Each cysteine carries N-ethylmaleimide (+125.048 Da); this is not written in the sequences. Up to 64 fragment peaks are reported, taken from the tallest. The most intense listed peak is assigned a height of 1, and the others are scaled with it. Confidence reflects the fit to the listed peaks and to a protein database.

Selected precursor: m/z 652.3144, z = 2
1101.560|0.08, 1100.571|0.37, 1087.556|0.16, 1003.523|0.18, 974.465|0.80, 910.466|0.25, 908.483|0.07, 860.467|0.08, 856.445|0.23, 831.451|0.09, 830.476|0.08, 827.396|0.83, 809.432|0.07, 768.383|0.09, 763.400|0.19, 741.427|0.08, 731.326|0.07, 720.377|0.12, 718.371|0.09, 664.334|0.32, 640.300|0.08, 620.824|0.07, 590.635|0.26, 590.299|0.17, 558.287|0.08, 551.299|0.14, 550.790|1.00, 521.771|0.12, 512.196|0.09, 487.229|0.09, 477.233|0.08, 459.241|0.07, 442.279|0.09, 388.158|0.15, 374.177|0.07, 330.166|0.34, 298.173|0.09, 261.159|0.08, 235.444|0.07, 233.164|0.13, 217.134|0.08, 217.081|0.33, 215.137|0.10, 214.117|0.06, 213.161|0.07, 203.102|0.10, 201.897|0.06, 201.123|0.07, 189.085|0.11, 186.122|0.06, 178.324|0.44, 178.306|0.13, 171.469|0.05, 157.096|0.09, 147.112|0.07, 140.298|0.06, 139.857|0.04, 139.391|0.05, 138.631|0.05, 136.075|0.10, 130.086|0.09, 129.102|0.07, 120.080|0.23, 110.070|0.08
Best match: TDIFYLDM(+15.99)AAK
P(correct): 0.99
Not ruled out: none
Formula: C59H90N12O19S | Backbone bonds with an ion: 5 of 10 | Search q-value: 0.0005 | Measured neutral mass: 1302.614 Da
Identified fragments: 120.080 imm(F); 129.102 y1-H2O; 130.086 y1-NH3; 136.075 imm(Y); 147.112 y1; 189.085 a2; 201.123 y2-NH3; 217.081 b2; 330.166 b3; 477.233 b4; 640.300 b5; 664.334 y6; 763.400 y7-CH4SO; 827.396 y7; 910.466 y8-CH4SO; 974.465 y8; 1087.556 y9

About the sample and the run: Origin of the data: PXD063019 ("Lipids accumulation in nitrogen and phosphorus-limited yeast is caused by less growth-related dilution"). The study covers Yarrowia lipolytica and Rhodotorula toruloides. Conditions of this sample: strain: IFO0880; material: cells; method: label-free data-dependent acquisition, Orbitrap Fusion Lumos. The proteins had been digested by trypsin. Fragmentation method: HCD.